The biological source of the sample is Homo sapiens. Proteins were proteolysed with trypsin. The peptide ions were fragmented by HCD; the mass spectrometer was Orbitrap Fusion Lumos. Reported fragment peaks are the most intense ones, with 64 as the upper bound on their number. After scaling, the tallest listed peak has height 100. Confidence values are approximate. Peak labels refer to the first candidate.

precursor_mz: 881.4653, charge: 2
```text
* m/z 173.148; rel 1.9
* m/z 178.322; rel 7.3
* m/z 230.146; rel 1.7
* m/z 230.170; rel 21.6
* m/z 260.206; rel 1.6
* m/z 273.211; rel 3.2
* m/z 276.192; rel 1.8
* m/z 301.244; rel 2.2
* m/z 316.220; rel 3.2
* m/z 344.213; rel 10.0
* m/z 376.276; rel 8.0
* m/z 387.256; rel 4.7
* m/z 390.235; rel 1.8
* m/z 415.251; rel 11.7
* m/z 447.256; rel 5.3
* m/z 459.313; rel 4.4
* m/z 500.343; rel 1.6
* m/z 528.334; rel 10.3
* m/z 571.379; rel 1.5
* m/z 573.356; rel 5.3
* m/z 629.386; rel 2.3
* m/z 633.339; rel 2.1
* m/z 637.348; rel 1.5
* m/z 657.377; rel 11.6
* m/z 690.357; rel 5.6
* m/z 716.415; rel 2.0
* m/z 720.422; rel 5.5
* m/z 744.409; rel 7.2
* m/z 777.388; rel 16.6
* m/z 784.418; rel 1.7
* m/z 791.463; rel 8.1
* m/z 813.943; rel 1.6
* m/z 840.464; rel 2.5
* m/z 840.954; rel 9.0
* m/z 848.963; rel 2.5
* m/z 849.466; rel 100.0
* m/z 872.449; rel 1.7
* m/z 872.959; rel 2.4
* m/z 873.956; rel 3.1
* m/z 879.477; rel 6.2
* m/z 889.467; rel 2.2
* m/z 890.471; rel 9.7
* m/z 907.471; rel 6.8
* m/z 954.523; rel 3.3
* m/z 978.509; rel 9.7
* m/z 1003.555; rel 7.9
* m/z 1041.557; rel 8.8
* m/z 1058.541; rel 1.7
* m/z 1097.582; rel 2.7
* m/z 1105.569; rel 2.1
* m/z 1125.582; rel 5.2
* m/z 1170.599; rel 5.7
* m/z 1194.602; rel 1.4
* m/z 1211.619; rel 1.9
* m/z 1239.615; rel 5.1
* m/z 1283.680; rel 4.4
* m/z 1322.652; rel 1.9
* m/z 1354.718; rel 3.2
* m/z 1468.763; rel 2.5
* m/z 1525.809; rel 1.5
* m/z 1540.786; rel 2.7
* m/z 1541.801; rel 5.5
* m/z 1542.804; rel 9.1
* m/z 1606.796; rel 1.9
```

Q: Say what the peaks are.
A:
  230.17 tag ion
  316.22 a1
  344.21 b1
  376.28 y1
  387.26 a2
  415.25 b2
  459.31 y2-CH4SO
  500.34 a3
  528.33 b3
  573.36 y3-CH4SO
  629.39 a4
  637.35 y3
  657.38 b4
  716.42 a5
  720.42 y4-CH4SO
  744.41 b5
  784.42 y4
  791.46 y5-CH4SO
  849.47 parent-CH4SO 2+
  872.96 parent-NH3 2+
  879.48 a6
  889.47 b6-H2O
  907.47 b6
  954.52 y6-CH4SO
  978.51 b7
  1041.56 y7-CH4SO
  1097.58 a8
  1125.58 b8
  1170.60 y8-CH4SO
  1211.62 a9
  1239.62 b9
  1283.68 y9-CH4SO
  1322.65 b10-CH4SO
  1354.72 y10-CH4SO

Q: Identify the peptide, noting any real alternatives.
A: [+229.1629]-NALESYAFNM[+15.9949]K[+229.1629]
Match confidence: 99%
Alternatives: -

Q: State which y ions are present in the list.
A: y1, y3 and y4.